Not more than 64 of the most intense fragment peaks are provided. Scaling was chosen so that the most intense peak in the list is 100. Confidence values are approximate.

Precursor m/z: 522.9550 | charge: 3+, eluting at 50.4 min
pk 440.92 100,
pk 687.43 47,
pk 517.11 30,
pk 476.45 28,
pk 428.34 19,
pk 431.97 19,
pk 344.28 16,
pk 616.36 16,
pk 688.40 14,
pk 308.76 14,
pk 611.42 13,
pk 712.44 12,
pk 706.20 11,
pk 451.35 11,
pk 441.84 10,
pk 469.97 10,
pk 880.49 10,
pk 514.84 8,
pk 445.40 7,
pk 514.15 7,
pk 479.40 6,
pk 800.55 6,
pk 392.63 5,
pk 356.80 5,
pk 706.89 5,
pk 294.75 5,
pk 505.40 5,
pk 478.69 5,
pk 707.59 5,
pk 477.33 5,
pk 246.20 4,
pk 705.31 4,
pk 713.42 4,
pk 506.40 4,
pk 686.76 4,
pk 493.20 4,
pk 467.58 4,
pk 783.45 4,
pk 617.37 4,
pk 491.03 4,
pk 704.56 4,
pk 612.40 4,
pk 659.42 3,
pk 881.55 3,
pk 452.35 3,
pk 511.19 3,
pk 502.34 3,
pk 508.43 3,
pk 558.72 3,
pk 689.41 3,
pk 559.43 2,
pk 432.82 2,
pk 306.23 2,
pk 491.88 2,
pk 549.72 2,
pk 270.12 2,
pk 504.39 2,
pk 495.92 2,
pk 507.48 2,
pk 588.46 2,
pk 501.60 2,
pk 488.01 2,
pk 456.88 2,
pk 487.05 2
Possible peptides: {"[+304.2071]-SSHAPATC[+57.0215]K[+304.2071]": "firm, 99%"}
Formula: C54[13C]14H113N15[15N]4O20S; Precursor error: -3.1 ppm; Cleavages seen: 7 of 8; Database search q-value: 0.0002; From protein: RING finger protein 214 (RNF214, Q8ND24); Location: 648-656; Species: Homo sapiens; Measured neutral mass: 1565.843 Da
What each peak is: 451.35 [y1]; 611.42 [y2]; 712.44 [y3]; 783.45 [y4]; 880.49 [y5]; 440.92 [y5^2+]; 476.45 [y6^2+]; 479.40 [b2]; 616.36 [b3]; 308.76 [b3^2+]; 687.43 [b4]; 344.28 [b4^2+]; 428.34 [b6^2+]; 431.97 [y5-H2O^2+]; 469.97 [b7-H2O^2+]; 517.11 [parent-H2O^3+]; 452.35 [y1 isotope]; 612.40 [y2 isotope]; 617.37 [b3 isotope]; 688.40 [b4 isotope]; 713.42 [y3 isotope]; 881.55 [y5 isotope]

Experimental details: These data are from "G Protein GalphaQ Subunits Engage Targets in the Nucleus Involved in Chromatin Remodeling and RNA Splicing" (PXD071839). organism=Homo sapiens. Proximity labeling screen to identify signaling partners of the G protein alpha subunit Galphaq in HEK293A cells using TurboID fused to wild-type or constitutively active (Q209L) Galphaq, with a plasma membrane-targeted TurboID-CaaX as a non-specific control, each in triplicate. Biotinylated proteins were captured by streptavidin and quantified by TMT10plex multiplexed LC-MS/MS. Sample details: strain: HEK293A; material: cells; extract: streptavidin pulldown of biotinylated proteins; multiplexed conditions: Galphaq(Q209L)-TurboID, Galphaq(wild type)-TurboID, TurboID-CaaX control. Digestion enzyme: trypsin. The instrument in this experiment was Orbitrap Fusion; ions were fragmented by CID. The fragment scans are low resolution (about ±0.5 m/z).